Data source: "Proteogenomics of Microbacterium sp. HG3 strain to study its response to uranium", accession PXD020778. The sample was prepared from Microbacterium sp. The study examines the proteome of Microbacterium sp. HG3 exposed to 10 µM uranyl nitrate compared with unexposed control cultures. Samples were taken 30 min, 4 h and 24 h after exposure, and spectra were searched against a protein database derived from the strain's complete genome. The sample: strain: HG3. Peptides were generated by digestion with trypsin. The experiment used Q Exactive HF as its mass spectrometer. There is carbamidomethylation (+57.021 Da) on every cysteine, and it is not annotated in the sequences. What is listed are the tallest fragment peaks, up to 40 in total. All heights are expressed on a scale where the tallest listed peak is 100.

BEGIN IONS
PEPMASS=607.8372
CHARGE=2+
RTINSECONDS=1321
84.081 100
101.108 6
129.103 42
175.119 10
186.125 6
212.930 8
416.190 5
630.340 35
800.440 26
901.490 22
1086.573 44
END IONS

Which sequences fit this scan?
KGQTGLPVQMR (0.99)

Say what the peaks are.
84.08: imm(K-NH3), 1086.57: y10, 630.34: y5, 800.44: y7, 901.49: y8, 175.12: y1, 101.11: a1, 186.13: b2

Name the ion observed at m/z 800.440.
m/z 800.440 represents y7, namely the last 7 residues (GLPVQMR), charge 1+.

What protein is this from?
Cytochrome c oxidase subunit II (coxB, A0ACD4B9L5, Microbacterium maritypicum), residues 84 to 94 (other genes whose proteins hold it: 1).

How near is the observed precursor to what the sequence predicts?
The calculated m/z equals 607.8373; accordingly, the error equals -0.2 ppm.

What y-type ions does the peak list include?
y1, y5, y7, y8 and y10.